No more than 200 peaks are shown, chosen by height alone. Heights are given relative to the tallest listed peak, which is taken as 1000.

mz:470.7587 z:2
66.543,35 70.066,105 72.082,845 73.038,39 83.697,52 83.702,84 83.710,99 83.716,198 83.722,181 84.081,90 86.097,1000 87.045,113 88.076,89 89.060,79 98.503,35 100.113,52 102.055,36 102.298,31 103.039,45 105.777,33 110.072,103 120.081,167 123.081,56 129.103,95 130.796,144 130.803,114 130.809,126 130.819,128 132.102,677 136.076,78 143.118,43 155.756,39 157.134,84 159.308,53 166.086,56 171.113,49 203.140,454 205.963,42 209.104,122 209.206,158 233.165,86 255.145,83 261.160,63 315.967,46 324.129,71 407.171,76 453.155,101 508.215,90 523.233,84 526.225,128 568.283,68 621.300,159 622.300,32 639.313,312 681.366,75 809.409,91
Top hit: AHDTTLVAL (prob. 0.99)
Chemical formula: C41H69N11O14 | Backbone bonds with an ion: 6 of 8 | Protein match: Lysosomal acid phosphatase (ACP2, P11117) | Measured neutral mass: 939.503 Da | Stretches of unproven order: A1-H2
Fragment assignments:
| m/z | ion |
|---|---|
| 86.097 | Imm-L/I |
| 72.082 | Imm-V |
| 132.102 | y1 |
| 203.140 | y2 |
| 639.313 | b6 |
| 621.300 | b6-18 |
| 526.225 | b5 |
| 209.104 | b2 |
| 110.072 | Imm-H |
| 809.409 | b8 |
| 508.215 | b5-18 |
| 407.171 | b4-18 |
| 324.129 | b3 |
| 171.113 | internal VA |
| 143.118 | internal VA-28 |
| 622.300 | b6-18 isotope |

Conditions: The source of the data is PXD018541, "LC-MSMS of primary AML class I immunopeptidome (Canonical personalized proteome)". Derived from Homo sapiens. Sample conditions: material: leukemic blasts; clinical group: acute myeloid leukemia; extract: MHC class I peptides. Take into account that no protease digestion was applied to these peptides. Instrument for these spectra: Q Exactive HF.